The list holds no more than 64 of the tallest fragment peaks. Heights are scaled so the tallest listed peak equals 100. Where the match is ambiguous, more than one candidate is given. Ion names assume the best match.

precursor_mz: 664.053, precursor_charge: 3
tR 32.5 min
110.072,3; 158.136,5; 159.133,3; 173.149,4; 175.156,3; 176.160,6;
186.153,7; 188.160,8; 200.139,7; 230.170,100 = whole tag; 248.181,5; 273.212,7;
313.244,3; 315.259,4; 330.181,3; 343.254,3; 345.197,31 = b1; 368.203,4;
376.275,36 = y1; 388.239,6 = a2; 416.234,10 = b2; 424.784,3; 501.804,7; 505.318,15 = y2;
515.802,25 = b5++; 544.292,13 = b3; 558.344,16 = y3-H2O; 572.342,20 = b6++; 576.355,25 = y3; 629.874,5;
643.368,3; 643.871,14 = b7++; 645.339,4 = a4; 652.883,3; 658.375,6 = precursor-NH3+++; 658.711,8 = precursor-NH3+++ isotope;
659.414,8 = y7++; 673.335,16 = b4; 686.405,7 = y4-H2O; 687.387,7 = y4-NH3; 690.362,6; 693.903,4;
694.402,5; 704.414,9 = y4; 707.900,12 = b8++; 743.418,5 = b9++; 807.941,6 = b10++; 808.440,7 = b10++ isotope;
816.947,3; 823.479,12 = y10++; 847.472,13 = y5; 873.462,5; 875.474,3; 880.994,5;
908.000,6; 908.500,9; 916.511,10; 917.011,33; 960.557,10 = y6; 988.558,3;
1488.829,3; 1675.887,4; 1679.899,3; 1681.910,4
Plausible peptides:
- (tmt)-DAQEK(tmt)LE(me)QAEK(tmt) (probable, 90%)
Modifications: a TMT 6/10/11-plex tag on the N-terminus, a TMT 6/10/11-plex tag on K5, methylation on E7 and a TMT 6/10/11-plex tag on K11 | Monoisotopic mass: 1989.1351 Da | Matched intensity: 68% | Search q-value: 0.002 | Taxon: Mus musculus | Measured neutral mass: 1989.137 Da

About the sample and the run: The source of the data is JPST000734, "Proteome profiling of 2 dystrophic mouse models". Sample from Mus musculus. Recorded for this sample: strain: C57BL/6 background; material: tibialis anterior muscle; health: mixed: healthy and Duchenne muscular dystrophy models; multiplexed genotypes: wild type, mdx, mdx52 (3 mice each); fraction: IEF fraction 59. The proteins underwent trypsin digestion. Instrument used: Q Exactive. Fragmentation used: HCD.